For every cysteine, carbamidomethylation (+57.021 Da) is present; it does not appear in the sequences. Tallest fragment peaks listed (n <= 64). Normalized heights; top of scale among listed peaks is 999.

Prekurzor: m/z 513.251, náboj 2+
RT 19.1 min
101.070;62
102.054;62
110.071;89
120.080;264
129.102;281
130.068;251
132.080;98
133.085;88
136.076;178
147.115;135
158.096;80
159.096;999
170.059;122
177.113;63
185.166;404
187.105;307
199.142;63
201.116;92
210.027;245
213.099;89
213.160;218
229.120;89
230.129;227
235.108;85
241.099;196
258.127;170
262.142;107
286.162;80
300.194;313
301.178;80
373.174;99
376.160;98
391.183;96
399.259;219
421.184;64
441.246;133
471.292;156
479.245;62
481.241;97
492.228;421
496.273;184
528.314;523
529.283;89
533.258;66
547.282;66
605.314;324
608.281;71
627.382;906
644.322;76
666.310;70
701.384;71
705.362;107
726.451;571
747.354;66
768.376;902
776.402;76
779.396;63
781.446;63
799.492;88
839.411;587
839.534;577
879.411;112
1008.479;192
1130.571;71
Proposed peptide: WAYITEDK (99%)
PTMs: none
Formula: C48H68N10O15
Matched intensity: 28%
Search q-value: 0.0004
Order taken from the database: none
Fragment matches: 102.054 Imm-E, 129.102 y1-H2O, 136.076 Imm-Y, 147.115 y1, 230.129 a2, 258.127 b2, 262.142 y2, 373.174 y3-H2O, 391.183 y3, 421.184 b3, 492.228 y4, 605.314 y5, 768.376 y6, 839.411 y7

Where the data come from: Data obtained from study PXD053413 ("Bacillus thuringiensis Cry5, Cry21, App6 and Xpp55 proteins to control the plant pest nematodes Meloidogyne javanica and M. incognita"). The sample is from Bacillus thuringiensis. Proteins were proteolysed with trypsin. The peptides were measured on TripleTOF 6600.